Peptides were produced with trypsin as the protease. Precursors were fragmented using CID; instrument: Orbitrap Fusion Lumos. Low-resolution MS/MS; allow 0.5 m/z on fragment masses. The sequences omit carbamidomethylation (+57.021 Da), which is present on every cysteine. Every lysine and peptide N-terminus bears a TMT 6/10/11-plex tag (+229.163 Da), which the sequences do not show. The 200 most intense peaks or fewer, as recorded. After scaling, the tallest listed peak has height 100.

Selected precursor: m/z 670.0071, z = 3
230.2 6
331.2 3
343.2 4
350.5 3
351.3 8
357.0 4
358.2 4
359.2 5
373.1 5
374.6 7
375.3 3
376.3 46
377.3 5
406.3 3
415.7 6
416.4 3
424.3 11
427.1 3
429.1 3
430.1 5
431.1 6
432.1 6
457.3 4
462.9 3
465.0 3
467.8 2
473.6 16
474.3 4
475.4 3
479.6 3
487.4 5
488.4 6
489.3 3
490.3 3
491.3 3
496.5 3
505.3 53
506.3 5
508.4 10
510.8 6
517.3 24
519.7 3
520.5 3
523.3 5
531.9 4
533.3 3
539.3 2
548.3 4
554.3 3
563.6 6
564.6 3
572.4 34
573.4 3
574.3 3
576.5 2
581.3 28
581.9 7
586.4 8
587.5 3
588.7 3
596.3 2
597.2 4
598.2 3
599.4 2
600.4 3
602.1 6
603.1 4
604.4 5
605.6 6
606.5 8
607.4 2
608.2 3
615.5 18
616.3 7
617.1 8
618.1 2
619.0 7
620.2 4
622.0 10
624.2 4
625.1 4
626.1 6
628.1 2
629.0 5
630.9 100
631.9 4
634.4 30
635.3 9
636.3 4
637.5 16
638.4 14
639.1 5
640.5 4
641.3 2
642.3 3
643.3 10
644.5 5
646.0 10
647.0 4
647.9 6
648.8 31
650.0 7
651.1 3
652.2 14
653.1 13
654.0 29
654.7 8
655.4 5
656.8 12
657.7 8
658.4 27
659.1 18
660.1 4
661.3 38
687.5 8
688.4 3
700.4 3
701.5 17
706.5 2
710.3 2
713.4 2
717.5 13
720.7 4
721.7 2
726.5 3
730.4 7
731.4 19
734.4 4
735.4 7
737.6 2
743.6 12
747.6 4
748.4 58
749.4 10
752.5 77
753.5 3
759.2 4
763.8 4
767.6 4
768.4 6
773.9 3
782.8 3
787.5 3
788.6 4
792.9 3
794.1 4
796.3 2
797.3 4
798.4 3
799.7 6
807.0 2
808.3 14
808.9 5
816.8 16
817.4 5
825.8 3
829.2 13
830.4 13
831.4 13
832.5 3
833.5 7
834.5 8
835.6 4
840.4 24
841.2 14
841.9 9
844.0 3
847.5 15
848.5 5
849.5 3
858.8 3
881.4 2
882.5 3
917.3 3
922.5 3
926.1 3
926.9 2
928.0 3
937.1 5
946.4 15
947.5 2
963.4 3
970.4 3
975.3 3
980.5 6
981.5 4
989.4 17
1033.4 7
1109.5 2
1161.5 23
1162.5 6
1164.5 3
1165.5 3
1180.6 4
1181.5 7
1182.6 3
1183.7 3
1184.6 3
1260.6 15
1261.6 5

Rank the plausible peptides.
LNEMNDSQVNEEK (confidence 0.99)

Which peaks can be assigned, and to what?
376.3	y(1)
505.3	y(2)
634.4	y(3)
748.4	y(4)
847.5	y(5)
424.3	y(5)(2+)
457.3	b(2)
586.4	b(3)
717.5	b(4)
946.4	b(6)
517.3	b(7)(2+)
1161.5	b(8)
581.3	b(8)(2+)
1260.6	b(9)
630.9	b(9)(2+)
752.5	b(11)(2+)
816.8	b(12)(2+)
731.4	y(4)-NH3
508.4	b(7)-H2O(2+)
572.4	b(8)-H2O(2+)
622.0	b(9)-H2O(2+)
743.6	b(11)-H2O(2+)
377.3	y(1) M+1
506.3	y(2) M+1
587.5	b(3) M+1
635.3	y(3) M+1
749.4	y(4) M+1
848.5	y(5) M+1
947.5	b(6) M+1
1162.5	b(8) M+1
1261.6	b(9) M+1

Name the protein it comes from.
Zinc finger FYVE domain-containing protein 9 (ZFYVE9, O95405), residues 407 to 419.

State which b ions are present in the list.
b2, b3, b4, b6, b7, b8, b9, b11 and b12.

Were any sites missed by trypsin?
None present.